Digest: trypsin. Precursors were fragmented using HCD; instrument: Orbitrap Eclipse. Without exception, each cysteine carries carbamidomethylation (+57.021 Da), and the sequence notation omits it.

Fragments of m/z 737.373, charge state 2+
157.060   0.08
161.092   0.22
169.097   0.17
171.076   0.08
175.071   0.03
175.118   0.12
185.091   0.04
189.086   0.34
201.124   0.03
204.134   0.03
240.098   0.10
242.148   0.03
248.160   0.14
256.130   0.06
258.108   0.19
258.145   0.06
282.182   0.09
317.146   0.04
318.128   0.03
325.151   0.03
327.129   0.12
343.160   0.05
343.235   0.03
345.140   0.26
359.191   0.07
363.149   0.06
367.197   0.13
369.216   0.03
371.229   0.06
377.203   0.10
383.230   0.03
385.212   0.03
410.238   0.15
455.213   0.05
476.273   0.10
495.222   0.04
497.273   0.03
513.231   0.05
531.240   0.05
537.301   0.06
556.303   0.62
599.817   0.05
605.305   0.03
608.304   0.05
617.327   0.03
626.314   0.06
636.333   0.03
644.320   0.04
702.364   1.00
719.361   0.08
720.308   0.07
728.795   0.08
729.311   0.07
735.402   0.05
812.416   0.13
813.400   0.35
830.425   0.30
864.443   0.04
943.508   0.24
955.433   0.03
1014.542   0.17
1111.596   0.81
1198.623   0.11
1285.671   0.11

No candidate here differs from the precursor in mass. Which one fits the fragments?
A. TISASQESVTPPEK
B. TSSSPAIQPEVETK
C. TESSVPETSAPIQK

The answer is B, TSSSPAIQPEVETK. For the b and y ions, the match counts are 0 for A, 17 for B and 1 for C.

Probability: 0.99
Annotated peaks: 157.060 [int(SS-18)], 161.092 [a2], 169.097 [int(PA)], 171.076 [b2-18], 175.071 [int(SS)], 185.091 [int(SP)], 189.086 [b2], 242.148 [int(IQ)], 248.160 [y2], 256.130 [int(SPA)], 258.108 [b3-18], 282.182 [int(PAI)], 343.160 [int(SSPA)], 345.140 [b4-18], 359.191 [y3-18], 363.149 [b4], 377.203 [y3], 410.238 [int(PAIQ)], 455.213 [int(PEVE)], 476.273 [y4], 513.231 [b6-18], 531.240 [b6], 556.303 [y10^2+], 599.817 [y11^2+], 605.305 [y5], 626.314 [b7-18], 636.333 [int(PAIQPE)], 644.320 [b7], 702.364 [y6], 812.416 [y7-18], 813.400 [y7-17], 830.425 [y7], 943.508 [y8], 1014.542 [y9], 1111.596 [y10], 1198.623 [y11], 1285.671 [y12]